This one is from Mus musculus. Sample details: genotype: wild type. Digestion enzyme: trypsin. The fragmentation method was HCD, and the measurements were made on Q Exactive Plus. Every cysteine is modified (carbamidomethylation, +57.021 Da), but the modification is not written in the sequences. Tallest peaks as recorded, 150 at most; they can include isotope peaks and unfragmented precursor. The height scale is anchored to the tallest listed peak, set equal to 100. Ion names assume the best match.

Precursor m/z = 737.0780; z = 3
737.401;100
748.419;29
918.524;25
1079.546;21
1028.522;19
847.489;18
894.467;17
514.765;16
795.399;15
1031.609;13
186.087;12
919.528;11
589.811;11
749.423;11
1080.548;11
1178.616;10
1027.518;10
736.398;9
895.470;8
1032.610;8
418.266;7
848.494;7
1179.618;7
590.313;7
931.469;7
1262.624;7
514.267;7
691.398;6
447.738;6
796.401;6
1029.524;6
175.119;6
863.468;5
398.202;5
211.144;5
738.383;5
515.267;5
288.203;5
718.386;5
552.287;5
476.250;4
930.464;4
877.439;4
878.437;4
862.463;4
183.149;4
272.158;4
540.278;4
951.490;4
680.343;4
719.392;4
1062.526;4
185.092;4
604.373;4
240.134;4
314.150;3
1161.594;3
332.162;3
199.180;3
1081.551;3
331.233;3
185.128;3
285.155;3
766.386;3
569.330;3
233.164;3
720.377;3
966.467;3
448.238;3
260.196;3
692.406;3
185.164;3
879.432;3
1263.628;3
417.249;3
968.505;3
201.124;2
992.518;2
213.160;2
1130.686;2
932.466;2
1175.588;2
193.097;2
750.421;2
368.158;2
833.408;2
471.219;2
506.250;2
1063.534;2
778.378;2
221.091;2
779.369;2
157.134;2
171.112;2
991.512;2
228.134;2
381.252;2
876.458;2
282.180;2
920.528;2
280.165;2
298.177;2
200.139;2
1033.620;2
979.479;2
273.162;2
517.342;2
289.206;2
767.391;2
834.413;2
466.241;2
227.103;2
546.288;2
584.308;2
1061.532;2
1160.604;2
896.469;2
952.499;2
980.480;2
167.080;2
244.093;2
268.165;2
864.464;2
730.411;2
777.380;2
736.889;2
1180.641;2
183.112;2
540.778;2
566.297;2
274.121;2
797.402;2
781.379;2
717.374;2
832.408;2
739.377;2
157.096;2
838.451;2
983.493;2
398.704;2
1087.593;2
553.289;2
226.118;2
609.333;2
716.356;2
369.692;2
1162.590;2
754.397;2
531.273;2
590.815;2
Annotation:
ion	m/z
VG internal	157.096
IA-CO internal	157.134
AV internal	171.112
a2	183.149
IA internal	185.128
VI-CO internal	185.164
GQ internal	186.087
QV-CO internal	200.139
y4-NH3²⁺	201.124
b2	211.144
VI internal	213.160
QV internal	228.134
NE internal	244.093
y2	260.196
PAV internal	268.165
SAL internal	272.158
b3	282.180
VGQ internal	285.155
y3	331.233
b4	381.252
y4	418.266
b7	609.333
y7	691.398
y7 isotope	692.406
y8-H2O	730.411
y8	748.419
y8 isotope	749.423
y8 2nd isotope	750.421
b9-NH3	778.378
b9	795.399
b9 isotope	796.401
b9 2nd isotope	797.402
y9	847.489
y9 isotope	848.494
b10-H2O	876.458
b10-NH3	877.439
b10-NH3 isotope	878.437
b10	894.467
b10 isotope	895.470
b10 2nd isotope	896.469
y10	918.524
y10 isotope	919.528
y10 2nd isotope	920.528
b11	951.490
b11 isotope	952.499
y11	1031.609
y11 isotope	1032.610
y11 2nd isotope	1033.620
b12-H2O	1061.532
b12-NH3	1062.526
b12-NH3 isotope	1063.534
b12	1079.546
b12 isotope	1080.548
b12 2nd isotope	1081.551
y12	1130.686
b13-H2O	1160.604
b13-NH3	1161.594
b13-NH3 isotope	1162.590
b13	1178.616
b13 isotope	1179.618
Peptide matches: {"LPAVGGNEGVGQVIAVGSSVSALK": "95%"}
Modified residues: none
Chemical formula: C96H165N27O32
Explained intensity: 46%
Cleavages seen: 16 of 23
Order not fixed by the main ion series: L1-P2, G5-N7, E8-G9, S18-V20, L23-K24